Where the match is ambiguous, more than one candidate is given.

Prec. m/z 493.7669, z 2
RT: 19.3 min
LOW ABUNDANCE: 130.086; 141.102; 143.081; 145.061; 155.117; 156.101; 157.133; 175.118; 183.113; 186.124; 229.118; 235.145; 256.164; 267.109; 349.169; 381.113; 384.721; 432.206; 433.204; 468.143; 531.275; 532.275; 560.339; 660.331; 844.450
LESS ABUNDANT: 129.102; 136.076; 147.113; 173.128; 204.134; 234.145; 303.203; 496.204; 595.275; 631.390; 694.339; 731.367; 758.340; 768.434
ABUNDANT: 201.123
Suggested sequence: AAIAQVEER
Chance of being right: 0.90
Next best: none found
Mods: none
Calculated monoisotopic mass: 985.5193 Da
Explained intensity: 14%
Cleavages seen: 6 of 8
Precursor neutral mass: 985.519 Da
Residues whose order the peaks leave open: none
Peak assignments:
143.081,b2
175.118,y1
256.164,b3
433.204,y3
532.275,y4
660.331,y5
731.367,y6
844.450,y7

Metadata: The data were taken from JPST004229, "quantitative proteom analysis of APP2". Sample origin: Arabidopsis thaliana. Peptides were produced with trypsin as the protease. Acquisition details: instrument Orbitrap Exploris 480, fragmentation HCD.